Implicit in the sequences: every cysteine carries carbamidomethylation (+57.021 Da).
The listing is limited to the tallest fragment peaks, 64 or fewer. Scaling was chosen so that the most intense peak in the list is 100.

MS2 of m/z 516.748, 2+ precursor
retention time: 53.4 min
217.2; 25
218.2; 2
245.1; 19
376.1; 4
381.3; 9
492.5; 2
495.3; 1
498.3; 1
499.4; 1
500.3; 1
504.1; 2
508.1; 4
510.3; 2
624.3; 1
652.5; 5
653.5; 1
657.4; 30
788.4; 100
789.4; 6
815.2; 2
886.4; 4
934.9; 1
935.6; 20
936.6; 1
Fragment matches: 381.3 -> y3, 510.3 -> y4, 657.4 -> y5, 788.4 -> y6, 935.6 -> y7, 245.1 -> b2, 376.1 -> b3, 652.5 -> b5, 886.4 -> b7, 217.2 -> a2, 508.1 -> precursor-H2O²⁺, 653.5 -> b5 iso1, 789.4 -> y6 iso1, 936.6 -> y7 iso1
Possible sequences: {"PFMFEYAK": "confident"}
Molecular formula: C51H69N9O12S
Calculated monoisotopic mass: 1031.4786 Da
Matched intensity: 94%
Measured neutral mass: 1031.481 Da

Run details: The sample was prepared from Oncorhynchus mykiss. Experimental condition: material: egg; extract: 1% SDS lysate, in-gel trypsin digest. Enzymatic digestion was performed using trypsin. MS2 spectra: CID, acquired on LTQ Orbitrap Elite. Fragments were measured at unit resolution, so match them within 0.5 m/z.